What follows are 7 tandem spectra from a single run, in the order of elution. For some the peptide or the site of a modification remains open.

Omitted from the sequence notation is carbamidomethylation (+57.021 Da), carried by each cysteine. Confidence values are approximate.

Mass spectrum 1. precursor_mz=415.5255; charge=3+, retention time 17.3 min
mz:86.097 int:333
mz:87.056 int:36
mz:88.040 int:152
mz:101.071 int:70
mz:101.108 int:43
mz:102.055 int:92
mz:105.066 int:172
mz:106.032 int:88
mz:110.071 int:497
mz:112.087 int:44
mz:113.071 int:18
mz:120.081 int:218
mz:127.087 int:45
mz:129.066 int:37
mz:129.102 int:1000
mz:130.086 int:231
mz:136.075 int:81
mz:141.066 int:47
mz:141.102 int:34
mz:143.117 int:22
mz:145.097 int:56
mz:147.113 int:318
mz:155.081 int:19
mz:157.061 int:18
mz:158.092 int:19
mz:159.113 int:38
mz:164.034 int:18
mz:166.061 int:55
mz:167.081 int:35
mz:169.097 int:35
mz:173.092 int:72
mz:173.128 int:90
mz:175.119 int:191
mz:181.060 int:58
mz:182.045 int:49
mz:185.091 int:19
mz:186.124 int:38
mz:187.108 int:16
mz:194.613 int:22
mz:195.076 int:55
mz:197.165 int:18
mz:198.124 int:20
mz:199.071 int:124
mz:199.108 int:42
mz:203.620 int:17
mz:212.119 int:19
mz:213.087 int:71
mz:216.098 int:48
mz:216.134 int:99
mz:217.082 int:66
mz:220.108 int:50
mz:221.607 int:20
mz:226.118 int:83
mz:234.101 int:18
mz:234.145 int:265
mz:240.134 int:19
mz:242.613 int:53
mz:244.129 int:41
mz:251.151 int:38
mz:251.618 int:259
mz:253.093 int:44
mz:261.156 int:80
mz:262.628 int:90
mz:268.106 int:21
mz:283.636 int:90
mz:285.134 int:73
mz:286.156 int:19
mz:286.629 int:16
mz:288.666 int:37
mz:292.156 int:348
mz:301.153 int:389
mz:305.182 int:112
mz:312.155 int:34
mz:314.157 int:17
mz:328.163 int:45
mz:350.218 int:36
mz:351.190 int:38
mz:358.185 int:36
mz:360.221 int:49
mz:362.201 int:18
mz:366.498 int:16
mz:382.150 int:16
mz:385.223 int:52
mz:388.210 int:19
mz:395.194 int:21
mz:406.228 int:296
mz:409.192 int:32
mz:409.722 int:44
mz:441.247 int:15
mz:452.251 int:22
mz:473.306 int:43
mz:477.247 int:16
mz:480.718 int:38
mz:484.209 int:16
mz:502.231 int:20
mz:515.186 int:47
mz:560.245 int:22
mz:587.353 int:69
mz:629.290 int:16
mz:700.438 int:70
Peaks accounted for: no ion series assigned
Top candidate: unknown
Neutral mass: 1243.555 Da

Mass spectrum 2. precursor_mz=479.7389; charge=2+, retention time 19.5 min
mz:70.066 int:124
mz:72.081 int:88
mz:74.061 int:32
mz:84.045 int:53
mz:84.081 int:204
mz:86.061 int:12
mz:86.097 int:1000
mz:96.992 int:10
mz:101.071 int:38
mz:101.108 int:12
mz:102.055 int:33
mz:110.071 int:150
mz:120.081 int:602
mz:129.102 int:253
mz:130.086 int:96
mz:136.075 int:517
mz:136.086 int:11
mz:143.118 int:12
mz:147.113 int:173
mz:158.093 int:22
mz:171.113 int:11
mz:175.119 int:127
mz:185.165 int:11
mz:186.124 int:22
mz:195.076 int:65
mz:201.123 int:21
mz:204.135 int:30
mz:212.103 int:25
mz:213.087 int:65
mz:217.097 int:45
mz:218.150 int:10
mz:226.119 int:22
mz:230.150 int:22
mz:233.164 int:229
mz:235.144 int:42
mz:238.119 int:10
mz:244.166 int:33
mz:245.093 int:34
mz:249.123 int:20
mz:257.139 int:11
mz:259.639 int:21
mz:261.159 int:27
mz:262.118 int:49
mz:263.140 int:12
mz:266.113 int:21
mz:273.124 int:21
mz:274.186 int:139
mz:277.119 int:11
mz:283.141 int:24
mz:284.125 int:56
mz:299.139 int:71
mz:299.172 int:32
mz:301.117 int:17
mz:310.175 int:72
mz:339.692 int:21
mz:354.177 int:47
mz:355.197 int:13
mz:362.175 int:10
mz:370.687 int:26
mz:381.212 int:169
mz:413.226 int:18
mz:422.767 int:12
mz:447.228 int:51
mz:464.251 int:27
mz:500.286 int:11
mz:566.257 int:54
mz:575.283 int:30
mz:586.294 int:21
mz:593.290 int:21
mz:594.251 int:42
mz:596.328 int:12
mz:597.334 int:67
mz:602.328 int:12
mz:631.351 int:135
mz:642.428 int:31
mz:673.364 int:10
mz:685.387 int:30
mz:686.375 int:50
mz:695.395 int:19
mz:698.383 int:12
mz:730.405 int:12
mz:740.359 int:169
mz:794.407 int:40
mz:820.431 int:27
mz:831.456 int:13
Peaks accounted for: no ion series assigned
Top candidate: not identified
Neutral mass: 957.463 Da

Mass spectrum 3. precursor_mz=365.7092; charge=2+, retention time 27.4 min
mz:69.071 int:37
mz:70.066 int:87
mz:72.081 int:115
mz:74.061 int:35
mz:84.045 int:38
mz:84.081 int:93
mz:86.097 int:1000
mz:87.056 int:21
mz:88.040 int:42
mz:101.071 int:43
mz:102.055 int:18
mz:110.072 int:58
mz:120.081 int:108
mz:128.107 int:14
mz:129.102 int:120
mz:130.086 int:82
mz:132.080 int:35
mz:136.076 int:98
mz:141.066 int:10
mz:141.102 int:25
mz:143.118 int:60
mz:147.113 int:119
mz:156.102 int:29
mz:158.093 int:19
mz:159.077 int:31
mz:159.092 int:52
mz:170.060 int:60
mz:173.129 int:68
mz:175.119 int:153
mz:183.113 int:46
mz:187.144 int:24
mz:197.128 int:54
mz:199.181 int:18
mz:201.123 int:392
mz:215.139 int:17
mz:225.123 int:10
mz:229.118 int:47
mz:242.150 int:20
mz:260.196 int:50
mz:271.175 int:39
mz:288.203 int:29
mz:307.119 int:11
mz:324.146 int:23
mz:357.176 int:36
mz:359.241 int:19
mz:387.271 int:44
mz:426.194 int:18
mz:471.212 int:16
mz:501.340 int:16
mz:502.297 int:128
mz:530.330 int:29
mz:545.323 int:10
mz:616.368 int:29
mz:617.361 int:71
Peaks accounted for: no ion series assigned
Top candidate: not identified
Neutral mass: 729.404 Da

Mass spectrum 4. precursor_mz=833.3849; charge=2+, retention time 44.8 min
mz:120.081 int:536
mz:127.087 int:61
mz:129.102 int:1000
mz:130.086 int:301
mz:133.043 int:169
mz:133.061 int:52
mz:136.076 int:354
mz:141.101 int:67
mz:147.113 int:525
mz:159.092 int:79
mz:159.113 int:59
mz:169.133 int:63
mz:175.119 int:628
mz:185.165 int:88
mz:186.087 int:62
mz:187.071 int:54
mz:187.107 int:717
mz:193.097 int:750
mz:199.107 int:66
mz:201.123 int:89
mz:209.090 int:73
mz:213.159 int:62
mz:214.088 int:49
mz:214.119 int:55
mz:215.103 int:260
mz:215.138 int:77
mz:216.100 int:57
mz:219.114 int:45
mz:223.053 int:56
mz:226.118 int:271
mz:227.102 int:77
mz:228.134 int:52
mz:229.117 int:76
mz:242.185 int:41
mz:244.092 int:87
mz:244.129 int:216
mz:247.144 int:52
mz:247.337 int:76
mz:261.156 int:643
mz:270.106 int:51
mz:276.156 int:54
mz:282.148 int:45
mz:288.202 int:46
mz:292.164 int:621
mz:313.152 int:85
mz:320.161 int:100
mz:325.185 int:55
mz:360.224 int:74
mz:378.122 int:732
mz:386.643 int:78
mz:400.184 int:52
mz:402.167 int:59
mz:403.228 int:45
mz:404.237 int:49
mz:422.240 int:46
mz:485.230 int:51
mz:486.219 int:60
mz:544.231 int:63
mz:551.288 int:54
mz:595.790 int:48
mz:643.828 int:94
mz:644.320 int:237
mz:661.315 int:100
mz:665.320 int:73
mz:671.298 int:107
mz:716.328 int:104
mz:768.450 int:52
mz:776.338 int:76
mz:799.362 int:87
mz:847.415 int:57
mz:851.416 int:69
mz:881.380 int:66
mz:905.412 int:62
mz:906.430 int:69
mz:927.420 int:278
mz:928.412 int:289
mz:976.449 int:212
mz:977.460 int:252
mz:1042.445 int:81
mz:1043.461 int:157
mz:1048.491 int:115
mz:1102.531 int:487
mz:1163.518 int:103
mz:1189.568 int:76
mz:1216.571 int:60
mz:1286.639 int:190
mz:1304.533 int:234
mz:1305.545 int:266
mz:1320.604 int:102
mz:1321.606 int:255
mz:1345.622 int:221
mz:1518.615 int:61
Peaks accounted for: no ion series assigned
Top candidate: no confident match
Neutral mass: 1664.755 Da

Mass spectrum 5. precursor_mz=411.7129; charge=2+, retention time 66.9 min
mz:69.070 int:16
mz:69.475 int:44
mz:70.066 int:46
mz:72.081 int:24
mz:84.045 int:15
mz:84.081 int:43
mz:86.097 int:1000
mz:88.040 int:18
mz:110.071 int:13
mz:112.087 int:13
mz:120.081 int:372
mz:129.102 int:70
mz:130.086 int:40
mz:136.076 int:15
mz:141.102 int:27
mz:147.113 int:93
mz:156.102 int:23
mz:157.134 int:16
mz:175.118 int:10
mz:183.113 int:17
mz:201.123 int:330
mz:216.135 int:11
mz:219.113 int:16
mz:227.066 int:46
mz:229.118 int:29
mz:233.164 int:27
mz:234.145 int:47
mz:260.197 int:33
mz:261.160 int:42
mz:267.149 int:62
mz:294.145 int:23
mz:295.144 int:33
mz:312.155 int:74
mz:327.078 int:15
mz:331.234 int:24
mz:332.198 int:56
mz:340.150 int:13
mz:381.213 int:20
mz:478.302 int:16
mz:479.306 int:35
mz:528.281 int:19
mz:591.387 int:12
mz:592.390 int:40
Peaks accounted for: no ion series assigned
Top candidate: unidentified
Neutral mass: 821.411 Da

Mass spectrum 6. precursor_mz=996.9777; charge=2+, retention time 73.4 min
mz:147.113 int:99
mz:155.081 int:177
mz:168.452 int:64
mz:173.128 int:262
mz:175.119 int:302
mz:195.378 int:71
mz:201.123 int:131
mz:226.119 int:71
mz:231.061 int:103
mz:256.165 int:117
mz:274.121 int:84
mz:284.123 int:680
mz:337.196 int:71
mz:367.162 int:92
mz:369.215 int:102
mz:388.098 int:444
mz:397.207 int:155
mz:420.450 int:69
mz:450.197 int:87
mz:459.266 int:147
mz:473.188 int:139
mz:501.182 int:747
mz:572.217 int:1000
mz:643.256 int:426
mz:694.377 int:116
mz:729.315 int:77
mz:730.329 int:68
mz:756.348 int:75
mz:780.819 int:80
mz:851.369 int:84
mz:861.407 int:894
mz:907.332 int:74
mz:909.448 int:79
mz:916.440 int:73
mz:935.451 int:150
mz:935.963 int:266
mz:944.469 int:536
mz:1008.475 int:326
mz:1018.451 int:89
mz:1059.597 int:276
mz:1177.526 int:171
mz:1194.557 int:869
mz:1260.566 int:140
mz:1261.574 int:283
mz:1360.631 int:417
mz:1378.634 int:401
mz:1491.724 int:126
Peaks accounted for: no ion series assigned
Top candidate: no reliable match
Neutral mass: 1991.941 Da

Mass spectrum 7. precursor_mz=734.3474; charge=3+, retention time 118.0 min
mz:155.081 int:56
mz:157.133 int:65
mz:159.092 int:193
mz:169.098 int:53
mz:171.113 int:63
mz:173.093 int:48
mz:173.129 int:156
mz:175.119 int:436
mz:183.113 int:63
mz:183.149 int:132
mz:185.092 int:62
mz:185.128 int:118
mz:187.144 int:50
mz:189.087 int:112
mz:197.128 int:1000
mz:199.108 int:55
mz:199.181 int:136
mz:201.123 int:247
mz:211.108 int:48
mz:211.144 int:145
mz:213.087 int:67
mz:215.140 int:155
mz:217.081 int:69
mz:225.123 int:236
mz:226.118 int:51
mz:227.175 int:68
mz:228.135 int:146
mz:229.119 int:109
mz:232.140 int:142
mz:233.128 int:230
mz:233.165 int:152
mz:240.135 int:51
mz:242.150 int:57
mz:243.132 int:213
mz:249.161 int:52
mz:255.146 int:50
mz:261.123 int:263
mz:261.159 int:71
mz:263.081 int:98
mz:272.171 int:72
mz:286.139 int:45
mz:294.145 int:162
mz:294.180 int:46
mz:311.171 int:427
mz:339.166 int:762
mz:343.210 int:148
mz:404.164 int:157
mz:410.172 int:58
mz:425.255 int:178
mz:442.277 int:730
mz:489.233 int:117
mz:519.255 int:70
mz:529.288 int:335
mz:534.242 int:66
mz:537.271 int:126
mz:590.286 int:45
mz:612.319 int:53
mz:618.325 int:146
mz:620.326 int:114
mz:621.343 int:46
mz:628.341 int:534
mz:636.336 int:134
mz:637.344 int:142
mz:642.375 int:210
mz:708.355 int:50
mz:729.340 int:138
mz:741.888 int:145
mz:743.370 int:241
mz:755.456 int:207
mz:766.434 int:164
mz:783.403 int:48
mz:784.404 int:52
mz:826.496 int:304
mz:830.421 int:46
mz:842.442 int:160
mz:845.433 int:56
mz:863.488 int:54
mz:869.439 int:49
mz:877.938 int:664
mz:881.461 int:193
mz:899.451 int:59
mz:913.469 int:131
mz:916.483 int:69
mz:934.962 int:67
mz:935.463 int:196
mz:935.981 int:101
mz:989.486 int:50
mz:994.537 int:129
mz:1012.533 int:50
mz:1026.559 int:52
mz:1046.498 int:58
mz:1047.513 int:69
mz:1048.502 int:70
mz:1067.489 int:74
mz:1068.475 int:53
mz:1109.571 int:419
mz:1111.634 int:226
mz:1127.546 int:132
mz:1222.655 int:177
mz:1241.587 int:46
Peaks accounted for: no ion series assigned
Top candidate: unassigned
Neutral mass: 2200.020 Da

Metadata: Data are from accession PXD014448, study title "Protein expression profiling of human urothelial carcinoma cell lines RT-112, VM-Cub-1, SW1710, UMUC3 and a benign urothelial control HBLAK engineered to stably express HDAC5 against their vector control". The sample is from Homo sapiens. Recorded for this sample: strain: UM-UC-3; material: cultured cells; genotype: HDAC5 overexpression (lentiviral); health: urothelial carcinoma; medium: DMEM GlutaMAX with 10% fetal calf serum. The peptides result from digestion with trypsin. Run on Q Exactive, fragmented with HCD.